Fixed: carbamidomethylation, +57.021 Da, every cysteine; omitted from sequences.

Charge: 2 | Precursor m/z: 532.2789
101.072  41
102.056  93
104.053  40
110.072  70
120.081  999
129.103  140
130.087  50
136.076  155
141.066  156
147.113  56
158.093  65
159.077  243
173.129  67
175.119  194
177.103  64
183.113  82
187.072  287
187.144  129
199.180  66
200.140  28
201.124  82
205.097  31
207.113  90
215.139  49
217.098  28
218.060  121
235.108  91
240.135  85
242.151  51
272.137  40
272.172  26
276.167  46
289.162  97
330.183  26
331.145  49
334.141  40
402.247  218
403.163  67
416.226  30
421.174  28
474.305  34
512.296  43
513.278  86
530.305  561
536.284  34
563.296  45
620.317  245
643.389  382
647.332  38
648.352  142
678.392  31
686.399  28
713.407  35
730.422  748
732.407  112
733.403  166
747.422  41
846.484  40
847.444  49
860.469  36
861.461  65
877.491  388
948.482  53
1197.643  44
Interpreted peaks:
y1 +R: 175.12
y2 +N: 289.16
y3 +L: 402.25
y4 +Q: 530.31
y5 +I: 643.39
y6 +S: 730.42
y7 +F: 877.49
b2 +GE: 187.07
b3 +F: 334.14
b4 +S: 421.17
y1-17: 158.09
y2-17: 272.14
y4-18: 512.30
y4-17: 513.28
y7-17: 860.47
b4-18: 403.16
a2: 159.08
int(SI-28): 173.13
int(SI-18): 183.11
int(SI): 201.12
int(FS-28): 207.11
int(FS-18): 217.10
int(FS): 235.11
int(IQ): 242.15
immonium Q: 101.07
immonium E: 102.06
immonium F: 120.08
Likeliest peptide: GEFSIQLNR
Certainty: 0.99
Could also be: none
Calculated monoisotopic mass: 1062.5458 Da
Explained intensity: 66%
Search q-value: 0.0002
Neutral mass: 1062.543 Da

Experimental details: Source species: Trypanosoma brucei. The sample: material: cells; time: bloodstream form. For digestion, trypsin was used. Spectra were acquired on Q Exactive. Multiply charged fragments may be listed at their singly charged m/z, since the data were charge-deconvoluted.